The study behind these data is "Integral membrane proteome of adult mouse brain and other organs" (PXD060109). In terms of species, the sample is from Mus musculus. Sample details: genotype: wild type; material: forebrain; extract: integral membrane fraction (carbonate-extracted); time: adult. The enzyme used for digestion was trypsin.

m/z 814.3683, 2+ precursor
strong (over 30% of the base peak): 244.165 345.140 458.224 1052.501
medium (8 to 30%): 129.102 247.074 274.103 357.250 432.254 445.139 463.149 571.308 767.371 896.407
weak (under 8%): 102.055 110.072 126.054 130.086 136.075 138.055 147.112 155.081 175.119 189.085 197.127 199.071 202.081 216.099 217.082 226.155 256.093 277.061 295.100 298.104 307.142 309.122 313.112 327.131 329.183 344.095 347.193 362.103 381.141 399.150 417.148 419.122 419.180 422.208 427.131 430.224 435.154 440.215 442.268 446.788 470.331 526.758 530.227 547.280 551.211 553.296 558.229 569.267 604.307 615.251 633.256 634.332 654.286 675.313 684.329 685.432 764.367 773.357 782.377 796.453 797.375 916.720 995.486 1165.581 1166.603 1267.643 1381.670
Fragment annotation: 175.12 = y1 | 432.25 = y3 | 547.28 = y4 | 604.31 = y5 | 767.37 = y6 | 896.41 = y7 | 995.49 = y8 | 1052.50 = y9 | 526.76 = y9++ | 1165.58 = y10 | 1381.67 = y12 | 247.07 = b2 | 362.10 = b3 | 463.15 = b4 | 633.26 = b6 | 298.10 = b3-CH4SO | 344.10 = b3-H2O | 399.15 = b4-CH4SO | 445.14 = b4-H2O | 558.23 = b5-H2O | 615.25 = b6-H2O | 654.29 = b12-NH3++ | 435.15 = a4 | 102.06 = immonium E | 136.08 = immonium Y
Peptide candidates:
#1 [+27.9949]-AM[+15.9949]DTLGVEYGDKER (fairly high)
Modifications: formylation on the N-terminus and oxidation on M2; Chemical formula: C67H106N18O27S; Calculated mass: 1626.7196 Da; Bond coverage: 11 of 13; Order not fixed by the main ion series: A1-M2, K12-E13